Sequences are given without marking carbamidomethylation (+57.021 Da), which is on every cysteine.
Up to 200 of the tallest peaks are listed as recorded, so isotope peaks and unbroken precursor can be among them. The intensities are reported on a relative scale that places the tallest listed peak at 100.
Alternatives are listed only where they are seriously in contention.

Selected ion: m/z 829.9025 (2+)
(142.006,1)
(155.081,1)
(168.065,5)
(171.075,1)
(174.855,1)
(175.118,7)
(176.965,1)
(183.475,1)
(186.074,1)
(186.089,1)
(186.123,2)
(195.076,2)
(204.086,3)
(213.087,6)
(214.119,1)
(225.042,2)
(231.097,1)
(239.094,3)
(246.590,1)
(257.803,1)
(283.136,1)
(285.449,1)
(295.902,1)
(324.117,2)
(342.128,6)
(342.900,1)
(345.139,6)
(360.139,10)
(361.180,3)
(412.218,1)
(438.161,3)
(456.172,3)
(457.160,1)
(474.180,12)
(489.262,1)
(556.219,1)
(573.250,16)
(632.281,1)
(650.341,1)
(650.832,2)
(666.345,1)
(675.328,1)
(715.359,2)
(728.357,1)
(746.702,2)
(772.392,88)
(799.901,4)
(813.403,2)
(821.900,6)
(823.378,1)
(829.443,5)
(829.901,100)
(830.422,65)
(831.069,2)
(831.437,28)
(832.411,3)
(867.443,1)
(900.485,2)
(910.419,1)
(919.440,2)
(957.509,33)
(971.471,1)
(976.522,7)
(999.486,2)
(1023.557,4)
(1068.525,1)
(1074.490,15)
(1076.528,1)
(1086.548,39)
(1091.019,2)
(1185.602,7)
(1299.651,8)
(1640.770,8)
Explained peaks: 175.118 y1+, 361.180 y3+, 772.392 y7+, 900.485 y8+, 957.509 y9+, 1086.548 y10+, 1299.651 y12+, 650.341 y12++, 231.097 b2+, 360.139 b3+, 474.180 b4+, 573.250 b5+, 213.087 b2-H2O+, 342.128 b3-H2O+, 456.172 b4-H2O+, 457.160 b4-NH3+, 556.219 b5-NH3+, 829.901 p++, 186.123 int(GK), 214.119 int(NV), 345.139 int(TEN), 412.218 int(EGKP)
Peptide matches:
1) [+42.0106]-STENVEGKPSNLGER 0.99
Mods: acetylation on the N-terminus; Chemical formula: C67H111N21O28; Calculated mass: 1657.7907 Da; Share of listed intensity explained: 62%; Cleavages seen: 9 of 14; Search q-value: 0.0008; Observed mass: 1657.790 Da

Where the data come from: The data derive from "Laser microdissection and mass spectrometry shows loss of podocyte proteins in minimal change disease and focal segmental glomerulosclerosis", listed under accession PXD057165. The origin of the sample is Homo sapiens. Digestion was done with trypsin. Analysis was carried out on Q Exactive.